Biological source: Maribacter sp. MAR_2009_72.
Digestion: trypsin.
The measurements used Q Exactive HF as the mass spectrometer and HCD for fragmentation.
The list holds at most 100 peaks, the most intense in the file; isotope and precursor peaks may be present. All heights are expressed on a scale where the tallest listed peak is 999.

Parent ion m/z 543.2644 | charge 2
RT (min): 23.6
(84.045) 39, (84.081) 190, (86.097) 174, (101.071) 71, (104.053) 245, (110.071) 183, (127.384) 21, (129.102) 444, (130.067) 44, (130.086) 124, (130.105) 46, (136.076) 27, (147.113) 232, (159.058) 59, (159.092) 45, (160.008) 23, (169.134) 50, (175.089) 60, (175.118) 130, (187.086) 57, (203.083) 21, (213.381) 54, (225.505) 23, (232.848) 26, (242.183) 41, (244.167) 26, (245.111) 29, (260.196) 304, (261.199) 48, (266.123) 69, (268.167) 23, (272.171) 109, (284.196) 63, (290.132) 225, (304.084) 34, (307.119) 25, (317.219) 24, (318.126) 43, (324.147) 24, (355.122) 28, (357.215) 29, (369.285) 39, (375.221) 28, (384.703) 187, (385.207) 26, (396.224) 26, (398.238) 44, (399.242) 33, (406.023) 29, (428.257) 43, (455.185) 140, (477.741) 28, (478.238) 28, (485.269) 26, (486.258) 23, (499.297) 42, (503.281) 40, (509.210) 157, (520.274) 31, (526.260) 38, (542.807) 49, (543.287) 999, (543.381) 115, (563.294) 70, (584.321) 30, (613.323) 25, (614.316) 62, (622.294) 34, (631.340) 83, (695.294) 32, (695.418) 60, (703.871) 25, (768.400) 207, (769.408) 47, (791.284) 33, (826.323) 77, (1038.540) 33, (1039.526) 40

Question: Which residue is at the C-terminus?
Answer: Lysine [K].

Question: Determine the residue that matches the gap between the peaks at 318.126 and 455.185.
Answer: The spacing comes out at 137.059. That corresponds to histidine (H), residue mass 137.059.

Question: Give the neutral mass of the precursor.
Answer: It comes to 1084.514 Da, via (m/z − 1.00728) × 2.

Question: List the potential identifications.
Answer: MWHQQDLK [high, 99%]

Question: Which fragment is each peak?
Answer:
147.11 → y1
260.20 → y2
375.22 → y3
503.28 → y4
631.34 → y5
768.40 → y6
384.70 → y6++
477.74 → y7++
318.13 → b2
455.19 → b3
826.32 → b6
129.10 → y1-H2O
130.09 → y1-NH3
357.22 → y3-H2O
485.27 → y4-H2O
486.26 → y4-NH3
613.32 → y5-H2O
614.32 → y5-NH3
290.13 → a2
266.12 → HQ internal
324.15 → WH internal
509.21 → HQQD internal
84.05 → imm(Q-NH3)
84.08 → imm(K-NH3)
86.10 → imm(L/I)
101.07 → imm(Q)
104.05 → imm(M)
110.07 → imm(H)
159.09 → imm(W)
130.11 → y1-H2O 13C
261.20 → y2 13C
385.21 → y6++ 13C
478.24 → y7++ 13C
769.41 → y6 13C

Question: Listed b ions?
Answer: b2, b3 and b6.